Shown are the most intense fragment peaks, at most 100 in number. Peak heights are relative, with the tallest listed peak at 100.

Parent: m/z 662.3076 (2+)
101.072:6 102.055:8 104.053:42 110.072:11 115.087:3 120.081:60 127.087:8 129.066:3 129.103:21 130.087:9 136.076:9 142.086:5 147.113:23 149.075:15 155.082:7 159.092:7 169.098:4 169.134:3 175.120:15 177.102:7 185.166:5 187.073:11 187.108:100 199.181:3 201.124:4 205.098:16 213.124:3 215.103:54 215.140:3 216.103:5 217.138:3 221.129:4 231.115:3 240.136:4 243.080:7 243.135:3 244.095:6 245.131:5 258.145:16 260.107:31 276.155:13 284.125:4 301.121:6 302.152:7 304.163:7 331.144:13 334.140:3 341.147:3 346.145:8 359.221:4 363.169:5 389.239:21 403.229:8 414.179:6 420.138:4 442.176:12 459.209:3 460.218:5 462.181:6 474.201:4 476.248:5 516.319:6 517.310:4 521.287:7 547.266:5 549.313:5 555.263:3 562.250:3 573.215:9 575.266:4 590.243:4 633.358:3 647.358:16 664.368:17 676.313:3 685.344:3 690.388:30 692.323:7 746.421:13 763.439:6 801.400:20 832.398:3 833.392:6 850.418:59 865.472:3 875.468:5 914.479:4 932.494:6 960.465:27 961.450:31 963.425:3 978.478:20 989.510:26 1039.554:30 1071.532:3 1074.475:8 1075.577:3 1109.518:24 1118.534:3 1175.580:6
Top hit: DVMQC(cam)GIMLEK (confident, 99%)
Molecular formula: C54H94N14O18S3
Precursor mass error: -2.0 ppm
Share of listed intensity explained: 52%
Cleavages seen: 7 of 10
Source protein: Eukaryotic translation initiation factor 5B (SMACR_01718, A0A8S9A5E6)
Location: 892-902
Species: Sordaria macrospora
Order not fixed by the main ion series: D1-V2, G6-M8
Ions assigned: 187.108 = a2, 850.418 = y7, 215.103 = b2, 104.053 = immonium M, 961.450 = y8-NH3, 260.107 = int(MQ), 690.388 = y6, 960.465 = y8-H2O, 1109.518 = y9, 147.113 = y1, 129.103 = y1-H2O, 389.239 = y3, 978.478 = y8, 258.145 = y2-H2O, 331.144 = int(C(cam)GI), 276.155 = y2, 130.087 = y1-NH3, 102.055 = immonium E, 346.145 = b3, 302.152 = int(GIM), 833.392 = y7-NH3, 101.072 = immonium Q, 245.131 = int(IM), 420.138 = int(MQC(cam)), 474.201 = b4, 217.138 = int(IM-CO), 555.263 = y9²⁺, 231.115 = int(VM), 215.140 = int(LE-CO), 243.135 = int(LE)

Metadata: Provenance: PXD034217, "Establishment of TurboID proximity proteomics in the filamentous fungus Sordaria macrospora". This one is from Sordaria macrospora. Protease used: trypsin. Spectra were acquired on Q Exactive HF. The software merged each recognised isotope cluster into one peak at charge 1.